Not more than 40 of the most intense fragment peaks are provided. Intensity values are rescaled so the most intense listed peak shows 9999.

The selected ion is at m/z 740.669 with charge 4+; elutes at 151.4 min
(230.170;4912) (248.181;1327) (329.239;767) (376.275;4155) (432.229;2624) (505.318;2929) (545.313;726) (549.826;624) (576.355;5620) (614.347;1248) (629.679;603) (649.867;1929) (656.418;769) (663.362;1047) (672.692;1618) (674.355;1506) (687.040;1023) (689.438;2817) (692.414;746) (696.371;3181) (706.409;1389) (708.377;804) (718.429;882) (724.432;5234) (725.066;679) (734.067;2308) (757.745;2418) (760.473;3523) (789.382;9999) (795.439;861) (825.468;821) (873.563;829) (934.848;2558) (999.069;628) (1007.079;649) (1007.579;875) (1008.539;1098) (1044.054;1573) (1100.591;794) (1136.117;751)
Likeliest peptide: [TMT6plex]-SDLEDQRVVK[TMT6plex]EEEAIALAEK[TMT6plex] (confidence 99%)
Chemical formula: C120[13C]12H222N29[15N]3O43 | Explained intensity: 76% | Bond coverage: 12 of 19 | From protein: Ras-related protein Rab-27A (RAB27A, P51159) | Protein's organism: Homo sapiens | Neutral mass: 2958.647 Da
Identified fragments:
(230.170;4912) [tag ion] (248.181;1327) [none] (329.239;767) [none] (376.275;4155) [y1] (432.229;2624) [b2] (505.318;2929) [y2] (545.313;726) [b3] (549.826;624) [none] (576.355;5620) [y3] (614.347;1248) [none] (629.679;603) [b12^3+] (649.867;1929) [none] (656.418;769) [none] (663.362;1047) [none] (672.692;1618) [b13^3+] (674.355;1506) [b4] (687.040;1023) [none] (689.438;2817) [y4] (692.414;746) [none] (696.371;3181) [b14^3+] (706.409;1389) [none] (708.377;804) [none] (718.429;882) [none] (724.432;5234) [y15^3+] (725.066;679) [none] (734.067;2308) [b15^3+] (757.745;2418) [b16^3+] (760.473;3523) [y5] (789.382;9999) [b5] (795.439;861) [b17^3+] (825.468;821) [none] (873.563;829) [y6] (934.848;2558) [none] (999.069;628) [none] (1007.079;649) [none] (1007.579;875) [none] (1008.539;1098) [b13^2+] (1044.054;1573) [b14^2+] (1100.591;794) [b15^2+] (1136.117;751) [b16^2+]

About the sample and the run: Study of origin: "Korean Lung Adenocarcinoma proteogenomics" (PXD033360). Sampled organism(s): Homo sapiens. The proteins had been digested by trypsin. Mass spectrometer Q Exactive, fragmentation HCD.